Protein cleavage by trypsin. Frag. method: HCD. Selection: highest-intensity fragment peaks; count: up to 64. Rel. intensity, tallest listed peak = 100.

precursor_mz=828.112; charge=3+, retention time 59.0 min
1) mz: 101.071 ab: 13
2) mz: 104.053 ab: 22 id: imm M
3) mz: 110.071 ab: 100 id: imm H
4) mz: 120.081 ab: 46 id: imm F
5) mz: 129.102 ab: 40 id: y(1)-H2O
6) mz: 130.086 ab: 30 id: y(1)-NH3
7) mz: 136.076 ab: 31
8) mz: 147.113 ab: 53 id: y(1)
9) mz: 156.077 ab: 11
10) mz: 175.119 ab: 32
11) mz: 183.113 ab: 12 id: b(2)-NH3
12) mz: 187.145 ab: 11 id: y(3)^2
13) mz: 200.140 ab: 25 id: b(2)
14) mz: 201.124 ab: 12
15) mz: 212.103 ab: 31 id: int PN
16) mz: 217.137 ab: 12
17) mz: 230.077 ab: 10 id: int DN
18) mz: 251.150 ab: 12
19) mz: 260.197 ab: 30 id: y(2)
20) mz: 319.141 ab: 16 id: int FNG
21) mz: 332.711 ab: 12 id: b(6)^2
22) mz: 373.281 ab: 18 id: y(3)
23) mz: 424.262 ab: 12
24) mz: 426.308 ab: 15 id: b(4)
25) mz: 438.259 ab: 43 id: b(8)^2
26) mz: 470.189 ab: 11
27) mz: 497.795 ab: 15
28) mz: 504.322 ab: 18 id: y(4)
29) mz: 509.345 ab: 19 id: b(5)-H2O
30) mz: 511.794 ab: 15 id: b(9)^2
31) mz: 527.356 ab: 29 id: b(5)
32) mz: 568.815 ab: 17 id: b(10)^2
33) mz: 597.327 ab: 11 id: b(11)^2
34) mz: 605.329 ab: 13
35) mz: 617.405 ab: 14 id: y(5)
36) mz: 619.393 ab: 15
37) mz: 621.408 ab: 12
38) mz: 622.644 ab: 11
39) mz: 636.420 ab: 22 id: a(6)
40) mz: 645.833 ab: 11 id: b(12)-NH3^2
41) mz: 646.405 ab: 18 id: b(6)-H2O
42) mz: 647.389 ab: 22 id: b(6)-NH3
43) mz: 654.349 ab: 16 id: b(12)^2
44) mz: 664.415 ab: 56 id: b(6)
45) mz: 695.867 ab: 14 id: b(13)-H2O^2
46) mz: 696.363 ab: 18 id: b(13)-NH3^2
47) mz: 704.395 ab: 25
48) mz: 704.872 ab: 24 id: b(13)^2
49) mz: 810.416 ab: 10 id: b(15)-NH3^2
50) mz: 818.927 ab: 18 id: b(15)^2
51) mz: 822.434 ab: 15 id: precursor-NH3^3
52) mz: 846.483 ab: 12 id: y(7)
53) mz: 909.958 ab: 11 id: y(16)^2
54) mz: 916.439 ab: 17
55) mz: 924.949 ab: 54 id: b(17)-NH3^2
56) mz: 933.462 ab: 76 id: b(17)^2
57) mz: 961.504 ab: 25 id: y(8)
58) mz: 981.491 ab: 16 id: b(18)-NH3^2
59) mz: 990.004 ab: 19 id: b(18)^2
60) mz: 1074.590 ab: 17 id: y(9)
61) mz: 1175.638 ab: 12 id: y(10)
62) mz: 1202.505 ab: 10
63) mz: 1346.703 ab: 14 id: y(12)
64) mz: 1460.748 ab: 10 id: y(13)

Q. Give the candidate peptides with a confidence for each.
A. AKIITHPNFNGNTLDNDIMLIK
Assignment confidence: confident